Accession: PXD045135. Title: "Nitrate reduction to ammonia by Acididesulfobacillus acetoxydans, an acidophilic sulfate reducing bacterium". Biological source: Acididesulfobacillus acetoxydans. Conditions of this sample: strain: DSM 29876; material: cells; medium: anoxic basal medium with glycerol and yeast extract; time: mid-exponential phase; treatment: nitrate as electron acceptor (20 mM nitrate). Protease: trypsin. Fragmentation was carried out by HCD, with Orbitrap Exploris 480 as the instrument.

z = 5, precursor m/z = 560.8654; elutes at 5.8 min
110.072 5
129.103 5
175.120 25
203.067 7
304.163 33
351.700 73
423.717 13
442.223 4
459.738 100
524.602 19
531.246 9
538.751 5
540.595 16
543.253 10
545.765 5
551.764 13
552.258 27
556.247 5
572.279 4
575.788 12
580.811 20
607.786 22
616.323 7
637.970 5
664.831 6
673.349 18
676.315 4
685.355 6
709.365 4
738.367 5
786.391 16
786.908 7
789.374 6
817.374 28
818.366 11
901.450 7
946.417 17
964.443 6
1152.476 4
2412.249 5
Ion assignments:
175.12  y1
351.70  y5++
524.60  y14+++
580.81  y10++
616.32  y11++
664.83  y12-NH3++
673.35  y12++
786.39  y14++
Leading candidate: ANKNNSENQNDPENAGSEGKEERLR
Estimated confidence: good, 90%
Other contenders: none
PTMs: none
Molecular formula: C109H178N40O47
Share of listed intensity explained: 31%
Bond coverage: 6 of 24
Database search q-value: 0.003
Protein match: NAD synthase (DEACI_2545, A0A8S0Y3A7)
Protein positions: 2-26
Observed mass: 2799.291 Da